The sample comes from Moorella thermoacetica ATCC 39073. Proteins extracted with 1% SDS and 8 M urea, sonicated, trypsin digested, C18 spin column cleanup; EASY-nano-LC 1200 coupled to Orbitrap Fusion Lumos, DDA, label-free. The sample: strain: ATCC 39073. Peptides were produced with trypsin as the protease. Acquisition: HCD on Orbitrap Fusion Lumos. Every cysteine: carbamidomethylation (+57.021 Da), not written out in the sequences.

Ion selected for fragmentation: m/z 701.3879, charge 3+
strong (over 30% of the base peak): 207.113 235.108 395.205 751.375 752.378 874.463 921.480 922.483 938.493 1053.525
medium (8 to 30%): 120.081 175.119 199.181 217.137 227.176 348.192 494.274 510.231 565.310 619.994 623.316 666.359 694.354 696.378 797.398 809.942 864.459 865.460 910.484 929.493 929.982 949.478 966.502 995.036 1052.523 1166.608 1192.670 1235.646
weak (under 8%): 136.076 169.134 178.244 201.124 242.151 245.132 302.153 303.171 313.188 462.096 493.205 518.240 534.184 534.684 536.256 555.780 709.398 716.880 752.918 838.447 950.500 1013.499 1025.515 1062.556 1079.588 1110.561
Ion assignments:
y1: 175.12
y4: 494.27
y5: 565.31
y6: 666.36
y7: 797.40
y8: 910.48
y9: 1025.52
y11: 1235.65
y12 2+: 696.38
y13 2+: 752.92
y14 2+: 809.94
y15 2+: 874.46
y16 2+: 938.49
y17 2+: 995.04
b2: 227.18
b10: 1192.67
y15-H2O 2+: 865.46
y16-H2O 2+: 929.49
y16-NH3 2+: 929.98
a2: 199.18
Imm-F: 120.08
Leading candidate: LLQENIRPLDIMTATAFR [99%]
Modified residues: none
Formula: C93H156N26O27S
Calculated mass: 2101.1354 Da
Precursor error: +3.1 ppm
Probable second peptide in the scan: SFIMGLGALDGYR [z=2] - b2 235.11, b3 348.19, y3 395.21, y4 510.23, b5 536.26, y5 623.32, y6 694.35, y7 751.38, y8 864.46, y9 921.48, y10 1052.52